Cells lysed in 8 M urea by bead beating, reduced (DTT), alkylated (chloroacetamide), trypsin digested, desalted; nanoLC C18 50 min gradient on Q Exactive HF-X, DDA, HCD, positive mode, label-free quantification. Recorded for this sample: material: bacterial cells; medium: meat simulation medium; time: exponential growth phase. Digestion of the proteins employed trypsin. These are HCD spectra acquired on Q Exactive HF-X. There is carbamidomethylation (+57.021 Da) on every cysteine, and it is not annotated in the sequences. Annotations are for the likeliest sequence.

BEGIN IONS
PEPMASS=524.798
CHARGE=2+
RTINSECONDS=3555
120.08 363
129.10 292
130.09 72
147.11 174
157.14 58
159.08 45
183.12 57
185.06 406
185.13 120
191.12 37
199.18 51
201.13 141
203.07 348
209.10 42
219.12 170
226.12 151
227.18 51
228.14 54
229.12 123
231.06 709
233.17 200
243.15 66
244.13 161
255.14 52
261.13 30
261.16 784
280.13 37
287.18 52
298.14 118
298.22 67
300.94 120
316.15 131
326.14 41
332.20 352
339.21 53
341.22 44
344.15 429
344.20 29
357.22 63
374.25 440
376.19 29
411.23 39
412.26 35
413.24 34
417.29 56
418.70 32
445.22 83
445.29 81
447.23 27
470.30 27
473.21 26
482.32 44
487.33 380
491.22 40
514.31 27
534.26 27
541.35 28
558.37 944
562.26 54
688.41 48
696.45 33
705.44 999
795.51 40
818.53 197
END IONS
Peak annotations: 120.08 -> imm F, 129.10 -> y1-H2O, 130.09 -> y1-NH3, 147.11 -> y1, 157.14 -> internal AL-CO, 185.13 -> internal AL, 191.12 -> internal FA-CO, 199.18 -> internal LL-CO, 201.13 -> internal DL-CO, 203.07 -> a2, 219.12 -> internal FA, 227.18 -> internal LL, 228.14 -> internal LN, 229.12 -> internal DL, 231.06 -> b2, 243.15 -> y2-H2O, 244.13 -> y2-NH3, 261.16 -> y2, 298.22 -> internal ALL, 316.15 -> a3, 326.14 -> b3-H2O, 332.20 -> internal LFA, 341.22 -> internal LLN, 344.15 -> b3, 357.22 -> y3-NH3, 374.25 -> y3, 376.19 -> internal DLF, 412.26 -> internal ALLN, 445.29 -> internal LFAL, 447.23 -> internal DLFA, 470.30 -> y4-NH3, 473.21 -> b4-H2O, 487.33 -> y4, 491.22 -> b4, 534.26 -> a5, 541.35 -> y5-NH3, 558.37 -> y5, 562.26 -> b5, 688.41 -> y6-NH3, 705.44 -> y6, 818.53 -> y7
Top hit: DDLFALLNK, probability 99%
PTMs: none
Calculated monoisotopic mass: 1047.5601 Da
Bonds covered: 7 of 8
Protein: 5-bromo-4-chloroindolyl phosphate hydrolysis protein (BTBSAS_110110, A0A291BZH7)
Position in protein: 178-186
Measured neutral mass: 1047.581 Da
Order not fixed by the main ion series: none